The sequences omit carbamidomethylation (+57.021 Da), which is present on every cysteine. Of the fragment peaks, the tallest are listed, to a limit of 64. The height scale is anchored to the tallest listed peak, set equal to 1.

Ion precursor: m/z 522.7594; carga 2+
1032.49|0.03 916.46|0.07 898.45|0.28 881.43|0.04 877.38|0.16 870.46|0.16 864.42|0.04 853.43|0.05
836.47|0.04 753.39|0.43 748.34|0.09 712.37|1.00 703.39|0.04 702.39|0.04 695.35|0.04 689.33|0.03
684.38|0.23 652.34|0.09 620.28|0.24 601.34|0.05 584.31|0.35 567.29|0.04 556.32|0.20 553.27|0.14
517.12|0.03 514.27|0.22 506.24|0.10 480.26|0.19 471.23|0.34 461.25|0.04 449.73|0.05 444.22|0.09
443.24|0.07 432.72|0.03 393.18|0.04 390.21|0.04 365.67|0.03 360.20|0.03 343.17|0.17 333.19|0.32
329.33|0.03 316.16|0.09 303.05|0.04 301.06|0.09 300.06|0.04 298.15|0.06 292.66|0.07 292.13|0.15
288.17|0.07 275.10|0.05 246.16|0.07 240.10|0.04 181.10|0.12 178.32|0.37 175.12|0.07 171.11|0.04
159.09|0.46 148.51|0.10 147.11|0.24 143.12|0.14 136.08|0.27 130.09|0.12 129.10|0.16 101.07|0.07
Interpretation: YQTVYSQR [0.99]
Modified residues: none | Elemental formula: C46H69N13O15 | Monoisotopic mass: 1043.5036 Da | Matched intensity: 16% | Bonds covered: 5 of 7
Fragment matches:
101.07,immonium Q
136.08,immonium Y
175.12,y1
275.10,b2-NH3
292.13,b2
390.21,y3
393.18,b3
553.27,y4
652.34,y5
753.39,y6
864.42,y7-NH3
Probably co-isolated: RADQIQWK/2 at m/z 522.78, with y1 147.11, y2 333.19, b3 343.17, y3 461.25, b4 471.23, b5 584.31, y5 702.39, b6 712.37, b7 898.45

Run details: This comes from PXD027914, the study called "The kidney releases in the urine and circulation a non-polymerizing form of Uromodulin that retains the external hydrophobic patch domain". Recorded for this sample: organism: Homo sapiens; method: Orbitrap Fusion Lumos, trypsin digest, EThcD. The proteins had been digested by trypsin. Fragmentation was carried out by HCD.